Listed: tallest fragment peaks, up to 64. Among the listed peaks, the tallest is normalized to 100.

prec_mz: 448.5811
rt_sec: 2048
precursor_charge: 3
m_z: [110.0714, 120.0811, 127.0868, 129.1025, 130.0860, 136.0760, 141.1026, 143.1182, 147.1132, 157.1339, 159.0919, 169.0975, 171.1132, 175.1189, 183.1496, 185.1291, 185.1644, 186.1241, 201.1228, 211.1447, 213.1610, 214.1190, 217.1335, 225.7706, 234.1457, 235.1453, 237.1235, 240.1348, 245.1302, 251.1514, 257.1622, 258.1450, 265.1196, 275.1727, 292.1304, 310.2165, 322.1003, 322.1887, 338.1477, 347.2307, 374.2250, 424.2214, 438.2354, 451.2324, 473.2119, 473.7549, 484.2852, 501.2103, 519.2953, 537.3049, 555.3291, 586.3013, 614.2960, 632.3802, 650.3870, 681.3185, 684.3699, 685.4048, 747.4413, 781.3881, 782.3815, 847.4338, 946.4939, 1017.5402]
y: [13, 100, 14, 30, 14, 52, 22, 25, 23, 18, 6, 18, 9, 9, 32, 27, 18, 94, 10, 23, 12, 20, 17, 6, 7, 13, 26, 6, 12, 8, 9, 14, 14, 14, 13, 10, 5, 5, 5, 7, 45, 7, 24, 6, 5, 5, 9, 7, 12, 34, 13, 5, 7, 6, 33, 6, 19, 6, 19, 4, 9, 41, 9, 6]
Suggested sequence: NVLAVYEAHLSK (0.99)
PTMs: none
Molecular formula: C61H98N16O18
Calculated monoisotopic mass: 1342.7245 Da
Precursor mass error: -2.3 ppm
Explained intensity: 35%
Bond coverage: 10 of 11
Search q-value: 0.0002
Order taken from the database: N1-V2
Matched peaks: 110.0714 immonium H; 129.1025 y1-H2O; 130.0860 y1-NH3; 136.0760 immonium Y; 147.1132 y1; 186.1241 a2; 214.1190 b2; 234.1457 y2; 322.1887 internal AHL; 338.1477 internal EAH; 347.2307 y3; 424.2214 y7²⁺; 451.2324 internal EAHL; 473.7549 y8²⁺; 484.2852 y4; 501.2103 internal YEAH; 555.3291 y5; 684.3699 y6; 847.4338 y7; 946.4939 y8; 1017.5402 y9

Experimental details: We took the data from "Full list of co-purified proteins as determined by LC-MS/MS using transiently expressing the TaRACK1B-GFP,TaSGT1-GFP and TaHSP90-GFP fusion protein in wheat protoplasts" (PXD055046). Taxonomy: Triticum aestivum. Recorded for this sample: material: protoplasts; genotype: transient expression of TaSGT1-GFP; treatment: bait TaSGT1-GFP; time: 16 h after transfection; extract: immunoprecipitation eluate. Enzyme used for proteolysis: trypsin. Peptide fragmentation: HCD.